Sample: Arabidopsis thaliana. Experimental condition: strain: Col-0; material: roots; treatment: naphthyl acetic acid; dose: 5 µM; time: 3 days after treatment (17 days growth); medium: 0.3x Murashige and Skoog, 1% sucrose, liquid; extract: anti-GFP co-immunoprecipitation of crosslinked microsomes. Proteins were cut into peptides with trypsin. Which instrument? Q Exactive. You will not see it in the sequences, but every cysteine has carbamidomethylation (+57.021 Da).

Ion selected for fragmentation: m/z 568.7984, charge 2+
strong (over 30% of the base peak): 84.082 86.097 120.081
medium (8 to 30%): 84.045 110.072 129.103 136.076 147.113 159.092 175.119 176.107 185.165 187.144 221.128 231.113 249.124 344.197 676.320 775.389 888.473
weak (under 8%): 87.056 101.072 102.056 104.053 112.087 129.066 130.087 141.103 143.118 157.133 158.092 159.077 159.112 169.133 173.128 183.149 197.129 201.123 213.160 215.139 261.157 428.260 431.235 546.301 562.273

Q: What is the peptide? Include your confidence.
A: FTLVNMAANR
Match confidence: 0.99

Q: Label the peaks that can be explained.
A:
86.097 → L/I immonium
87.056 → N immonium
104.053 → M immonium
112.087 → R-NH3 immonium
120.081 → F immonium
158.092 → y1-NH3
175.119 → y1
185.165 → internal LV-CO
187.144 → internal TL-CO
197.129 → internal TL-H2O
213.160 → internal LV
215.139 → internal TL
221.128 → a2
231.113 → b2-H2O
249.124 → b2
344.197 → b3-H2O
431.235 → y4
562.273 → y5
676.320 → y6
775.389 → y7
888.473 → y8